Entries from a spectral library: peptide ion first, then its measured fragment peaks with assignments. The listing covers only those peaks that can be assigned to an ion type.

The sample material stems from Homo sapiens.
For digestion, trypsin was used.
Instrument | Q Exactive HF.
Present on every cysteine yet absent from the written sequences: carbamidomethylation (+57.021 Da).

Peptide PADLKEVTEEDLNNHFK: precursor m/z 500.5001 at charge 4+
129.1024:1.00 (y1-H2O)
284.1236:0.62 (b3)
110.0718:0.48 (Imm-H)
141.1020:0.39 (a2)
102.0553:0.33 (Imm-E)
147.1129:0.30 (y1)
201.1227:0.29 (internal-VT)
659.3262:0.27 (y5)
231.0967:0.26 (internal-TE)
203.1030:0.23 (internal-TE-CO)
642.3011:0.21 (y5-NH3)
169.0974:0.19 (b2)
130.0864:0.17 (y1-NH3)
545.2825:0.17 (y4)
120.0812:0.16 (Imm-F)
294.1812:0.15 (y2)
887.4304:0.14 (y7)
431.2375:0.13 (y3)
1016.4814:0.09 (y8)
369.2154:0.09 (a4)
285.1332:0.08 (internal-HF)
636.3332:0.08 (b6-H2O)
183.1133:0.08 (internal-VT-H2O)
366.1520:0.07 (internal-NNH)
397.2062:0.07 (b4)
252.1066:0.07 (internal-NH)
229.1189:0.07 (internal-DL)
772.4127:0.06 (y6)
How sure: confident

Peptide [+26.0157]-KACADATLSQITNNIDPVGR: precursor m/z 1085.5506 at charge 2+
428.2616:1.00 (y4)
1313.6709:0.22 (y12)
1077.0293:0.20 (prec-NH3++)
572.2465:0.19 (b5)
155.1181:0.16 (b1)
985.5053:0.13 (y9)
1076.5377:0.07 (prec-H2O++)
857.4291:0.07 (b8)
175.1196:0.06 (y1)
1098.5826:0.06 (y10)
656.3686:0.06 (y6)
1426.7682:0.05 (y13)
643.2873:0.05 (b6)
127.1236:0.04 (a1)
1598.8496:0.04 (y15)
884.4537:0.04 (y8)
232.1414:0.04 (y2)
1295.6943:0.04 (y12-H2O)
386.1862:0.04 (b3)
744.3315:0.04 (b7)
How sure: fairly confident